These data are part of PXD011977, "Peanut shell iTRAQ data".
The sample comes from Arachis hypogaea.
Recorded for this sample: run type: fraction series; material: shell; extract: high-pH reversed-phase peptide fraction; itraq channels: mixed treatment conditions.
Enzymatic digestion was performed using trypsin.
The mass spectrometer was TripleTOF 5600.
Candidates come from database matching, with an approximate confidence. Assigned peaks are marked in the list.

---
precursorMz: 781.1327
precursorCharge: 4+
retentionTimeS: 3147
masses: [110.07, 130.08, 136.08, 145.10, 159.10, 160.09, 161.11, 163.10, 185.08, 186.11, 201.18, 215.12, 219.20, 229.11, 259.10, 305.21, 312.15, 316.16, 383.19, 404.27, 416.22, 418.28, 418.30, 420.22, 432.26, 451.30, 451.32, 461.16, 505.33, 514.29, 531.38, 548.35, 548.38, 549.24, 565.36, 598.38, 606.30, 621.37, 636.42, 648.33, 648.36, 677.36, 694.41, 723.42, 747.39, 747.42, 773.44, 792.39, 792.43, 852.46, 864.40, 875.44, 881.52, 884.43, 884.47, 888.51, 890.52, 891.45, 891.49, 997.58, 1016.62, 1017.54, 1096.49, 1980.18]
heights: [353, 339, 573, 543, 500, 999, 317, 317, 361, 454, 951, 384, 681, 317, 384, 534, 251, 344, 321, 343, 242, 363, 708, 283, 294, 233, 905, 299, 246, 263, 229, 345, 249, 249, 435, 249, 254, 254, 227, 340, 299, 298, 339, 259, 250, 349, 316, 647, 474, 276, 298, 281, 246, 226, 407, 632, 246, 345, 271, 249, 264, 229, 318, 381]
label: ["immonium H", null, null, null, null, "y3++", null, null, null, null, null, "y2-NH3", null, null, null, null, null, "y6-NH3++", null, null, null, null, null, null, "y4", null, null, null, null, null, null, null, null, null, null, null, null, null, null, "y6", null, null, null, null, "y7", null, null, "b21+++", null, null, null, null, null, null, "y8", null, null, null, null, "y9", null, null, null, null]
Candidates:
1. EGEHVFGVARIFASFNDTFIHVTDLSGR (low, 60%)
2. none of these (low, 40%)